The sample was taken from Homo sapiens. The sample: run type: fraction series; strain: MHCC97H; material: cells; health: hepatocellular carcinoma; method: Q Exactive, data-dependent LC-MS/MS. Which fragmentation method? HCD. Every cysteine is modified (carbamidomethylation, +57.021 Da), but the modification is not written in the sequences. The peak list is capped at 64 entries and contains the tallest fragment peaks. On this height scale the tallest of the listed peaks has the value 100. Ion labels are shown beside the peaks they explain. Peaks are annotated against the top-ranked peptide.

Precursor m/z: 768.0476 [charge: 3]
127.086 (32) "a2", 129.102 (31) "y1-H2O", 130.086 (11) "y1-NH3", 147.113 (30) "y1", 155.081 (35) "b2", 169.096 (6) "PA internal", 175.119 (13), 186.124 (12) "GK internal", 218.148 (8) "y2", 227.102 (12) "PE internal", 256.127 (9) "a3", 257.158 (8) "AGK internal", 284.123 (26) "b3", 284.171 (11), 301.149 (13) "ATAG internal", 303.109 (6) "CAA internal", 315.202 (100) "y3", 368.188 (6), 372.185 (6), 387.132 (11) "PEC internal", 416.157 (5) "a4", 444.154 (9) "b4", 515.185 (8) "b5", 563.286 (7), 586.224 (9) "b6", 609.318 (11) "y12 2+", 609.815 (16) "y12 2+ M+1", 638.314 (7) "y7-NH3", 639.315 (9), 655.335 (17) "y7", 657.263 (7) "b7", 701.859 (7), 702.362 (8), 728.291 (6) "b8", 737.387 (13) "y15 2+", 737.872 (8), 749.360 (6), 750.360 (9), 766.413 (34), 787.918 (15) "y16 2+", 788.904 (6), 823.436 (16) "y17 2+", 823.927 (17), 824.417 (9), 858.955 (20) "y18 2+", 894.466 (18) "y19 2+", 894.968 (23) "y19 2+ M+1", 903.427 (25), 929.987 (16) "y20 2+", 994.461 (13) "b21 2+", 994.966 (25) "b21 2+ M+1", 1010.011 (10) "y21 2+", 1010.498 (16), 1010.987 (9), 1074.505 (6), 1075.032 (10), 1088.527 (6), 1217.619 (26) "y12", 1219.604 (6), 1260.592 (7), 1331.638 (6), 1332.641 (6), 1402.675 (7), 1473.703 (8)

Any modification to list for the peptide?
No, none to report.

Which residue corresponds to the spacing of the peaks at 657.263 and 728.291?
A difference of 71.028 is observed; it matches alanine (A), residue mass 71.037.

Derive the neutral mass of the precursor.
2301.121 Da, where the mass equals 3 times (m/z − 1.00728).

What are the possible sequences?
GPECAAAATAGKPPRPDGPADPAK
P(correct): 0.99

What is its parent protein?
Retinoic acid-induced protein 1 (RAI1, Q7Z5J4), residues 1742 to 1765.

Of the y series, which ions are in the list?
y1, y2, y3, y7, y12, y15, y16, y17, y18, y19, y20 and y21.

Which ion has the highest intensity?
m/z 315.202 is labelled y3, which refers to the last 3 residues (PAK), charge 1+.